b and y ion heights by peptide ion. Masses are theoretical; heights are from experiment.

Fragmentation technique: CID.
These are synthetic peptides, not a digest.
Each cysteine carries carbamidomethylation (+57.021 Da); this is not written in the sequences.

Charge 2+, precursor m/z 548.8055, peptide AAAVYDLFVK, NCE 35
214.119	16	b3
246.181	2	y2
313.187	23	b4
393.250	8	y3
442.250	3	y7++
476.250	11	b5
477.768	22	y8++
506.334	6	y4
513.287	21	y9++
591.277	2	b6
621.361	15	y5
704.361	6	b7
784.424	100	y6
851.430	5	b8
883.492	24	y7
950.498	9	b9
954.529	28	y8

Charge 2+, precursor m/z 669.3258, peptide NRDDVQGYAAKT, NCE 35
248.160	7	y2
271.151	2	b2
319.198	3	y3
369.693	2	y7++
390.235	5	y4
474.712	2	b8++
501.205	8	b4
510.231	5	b9++
545.749	4	b10++
553.298	2	y5
600.274	50	b5
609.797	12	b11++
610.320	14	y6
612.304	1	y11++
728.332	6	b6
738.378	18	y7
785.354	3	b7
948.417	29	b8
1019.454	40	b9
1090.491	100	b10

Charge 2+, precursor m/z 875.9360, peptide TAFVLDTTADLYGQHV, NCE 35
255.145	4	y2
320.160	12	b3
383.204	2	y3
419.229	20	b4
440.225	70	y4
502.246	2	y9++
532.313	21	b5
603.289	79	y5
647.340	18	b6
666.825	3	y12++
716.373	37	y6
748.388	21	b7
789.894	33	y14++
817.396	35	b15++
831.400	99	y7
849.435	21	b8
902.437	100	y8
920.472	22	b9
1003.484	51	y9
1035.499	27	b10
1104.532	44	y10
1148.583	43	b11
1219.559	76	y11
1311.647	61	b12
1332.643	56	y12
1368.668	3	b13
1431.711	11	y13
1496.727	6	b14

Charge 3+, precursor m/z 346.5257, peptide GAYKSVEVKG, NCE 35
129.066	8	b2
292.129	1	b3
303.203	4	y3
303.666	4	b6++
368.187	2	b7++
373.724	3	y7++
432.245	6	y4
455.256	100	y8++

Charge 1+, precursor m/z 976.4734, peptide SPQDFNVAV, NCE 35
428.178	7	b4
549.303	1	y5
575.246	12	b5
689.289	15	b6
788.357	100	b7
792.389	3	y7
859.394	32	b8
889.441	1	y8

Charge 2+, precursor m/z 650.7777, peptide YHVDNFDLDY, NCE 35
297.108	38	y2
301.130	2	b2
400.198	3	b3
410.192	8	y3
446.185	4	b7++
502.727	10	b8++
515.225	10	b4
525.219	11	y4
560.241	100	b9++
569.246	3	y9++
629.268	15	b5
672.288	6	y5
776.336	24	b6
786.330	4	y6
891.363	30	b7
901.357	3	y7
1000.426	2	y8
1004.447	89	b8
1119.474	94	b9

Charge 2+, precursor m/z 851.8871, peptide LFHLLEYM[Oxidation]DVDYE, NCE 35
311.124	17	y2
398.219	3	b3
426.151	11	y3
511.303	4	b4
525.219	4	y4
532.268	2	b8++
589.781	5	b9++
624.387	11	b5
639.315	3	b10++
640.246	16	y5
696.829	26	b11++
721.811	18	y11++
753.429	24	b6
778.361	100	b12++
787.281	10	y6
795.345	6	y12++
916.493	13	b7
950.345	14	y7
1063.528	15	b8
1079.387	8	y8
1178.555	8	b9
1192.471	3	y9
1277.623	50	b10
1305.556	2	y10
1392.650	39	b11
1442.614	3	y11
1555.714	2	b12

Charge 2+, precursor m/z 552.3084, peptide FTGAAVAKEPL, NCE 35
229.155	51	y2
249.123	10	b2
306.145	3	b3
358.197	8	y3
377.182	13	b4
399.740	2	y8++
428.250	6	y9++
448.219	18	b5
478.774	4	y10++
486.292	44	y4
557.329	9	y5
618.325	11	b7
656.398	43	y6
727.435	32	y7
746.420	13	b8
798.472	3	y8
855.493	34	y9
875.462	100	b9
956.541	2	y10

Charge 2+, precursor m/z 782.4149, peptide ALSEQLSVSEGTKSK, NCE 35
234.145	4	y2
362.240	5	y3
401.203	3	b4
418.230	1	y8++
463.287	4	y4
520.309	20	y5
529.262	9	b5
582.317	8	y11++
642.346	13	b6
646.838	13	y12++
649.352	15	y6
665.846	3	b13++
690.354	79	y13++
709.362	1	b14++
729.378	7	b7
736.384	66	y7
746.896	11	y14++
828.446	4	b8
835.452	25	y8
915.478	2	b9
922.484	100	y9
1035.568	50	y10
1044.521	3	b10
1101.542	1	b11
1163.627	21	y11
1202.590	4	b12
1292.669	4	y12
1330.685	3	b13
1379.701	9	y13
1417.717	8	b14

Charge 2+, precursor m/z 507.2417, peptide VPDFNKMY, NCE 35
182.081	9	y1
197.128	3	b2
312.155	2	b3
313.122	3	y2
409.181	1	y6++
416.705	7	b7++
441.217	1	y3
457.707	100	y7++
459.224	2	b4
555.260	3	y4
701.362	6	b6
702.328	6	y5
817.355	12	y6
832.402	10	b7
914.408	7	y7

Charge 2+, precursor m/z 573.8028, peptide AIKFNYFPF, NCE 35
185.128	1	b2
263.139	70	y2
313.223	2	b3
410.207	21	y3
442.737	3	b7++
460.292	3	b4
491.263	10	b8++
538.284	2	y8++
687.314	1	y5
737.398	19	b6
834.382	8	y6
884.466	100	b7
962.477	14	y7

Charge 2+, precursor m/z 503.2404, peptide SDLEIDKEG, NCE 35
203.066	8	b2
205.082	5	y2
224.606	1	y4++
281.148	10	y5++
316.150	13	b3
333.177	11	y3
401.203	4	b7++
402.211	24	y7++
445.193	38	b4
448.204	35	y4
459.724	9	y8++
465.724	100	b8++
558.277	19	b5
561.288	58	y5
673.304	23	b6
690.330	37	y6
801.399	17	b7
803.415	22	y7
930.441	4	b8